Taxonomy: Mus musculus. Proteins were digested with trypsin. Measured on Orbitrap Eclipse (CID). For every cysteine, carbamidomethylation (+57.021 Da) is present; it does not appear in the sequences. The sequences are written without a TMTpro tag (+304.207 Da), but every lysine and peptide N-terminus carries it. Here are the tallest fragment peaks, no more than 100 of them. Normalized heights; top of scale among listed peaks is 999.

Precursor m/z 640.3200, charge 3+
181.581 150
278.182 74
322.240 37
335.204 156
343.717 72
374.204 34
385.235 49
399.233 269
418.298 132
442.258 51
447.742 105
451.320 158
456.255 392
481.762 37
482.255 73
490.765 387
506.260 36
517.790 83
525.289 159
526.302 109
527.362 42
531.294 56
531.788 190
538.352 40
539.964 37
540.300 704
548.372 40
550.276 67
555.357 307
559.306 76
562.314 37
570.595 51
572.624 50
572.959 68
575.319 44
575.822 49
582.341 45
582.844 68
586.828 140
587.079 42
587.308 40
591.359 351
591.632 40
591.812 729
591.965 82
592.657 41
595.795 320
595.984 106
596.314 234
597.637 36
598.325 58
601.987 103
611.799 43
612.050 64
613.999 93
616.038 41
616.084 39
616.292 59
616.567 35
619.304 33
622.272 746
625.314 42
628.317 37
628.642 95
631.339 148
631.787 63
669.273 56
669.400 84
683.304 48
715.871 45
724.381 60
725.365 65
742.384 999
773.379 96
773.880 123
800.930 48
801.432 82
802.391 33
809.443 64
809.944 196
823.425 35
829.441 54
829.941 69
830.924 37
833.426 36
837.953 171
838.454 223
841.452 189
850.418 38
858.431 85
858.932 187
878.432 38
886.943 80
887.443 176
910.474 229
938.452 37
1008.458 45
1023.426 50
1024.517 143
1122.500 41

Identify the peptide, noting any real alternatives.
LHNQNS[+79.9663]VPRDGLGQ
Confidence: 0.99

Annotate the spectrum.
278.182 b2²⁺ | 335.204 b3²⁺ | 374.204 y4 | 399.233 b4²⁺ | 418.298 b1 | 447.742 b5-NH3²⁺ | 456.255 b5²⁺ | 490.765 b6-H3PO4²⁺ | 527.362 a2 | 540.300 b7-H3PO4²⁺ | 555.357 b2 | 596.314 int(PRDGLG) | 669.400 b3 | 715.871 b9²⁺ | 725.365 y7-NH3 | 742.384 y7 | 773.379 b10²⁺ | 773.880 b10²⁺+i | 809.443 b12-H3PO4²⁺ | 837.953 b13-H3PO4²⁺ | 838.454 b13-H3PO4²⁺+i | 841.452 y8 | 858.431 b12²⁺ | 878.432 b13-NH3²⁺ | 886.943 b13²⁺ | 910.474 y9-H3PO4 | 1008.458 y9 | 1024.517 y10-H3PO4 | 1122.500 y10

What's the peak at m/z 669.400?
The identity of the m/z 669.400 peak is b3: the first 3 residues (LHN), charge 1+.

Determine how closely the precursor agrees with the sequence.
The error is -0.1 ppm relative to the theoretical m/z of 640.3200.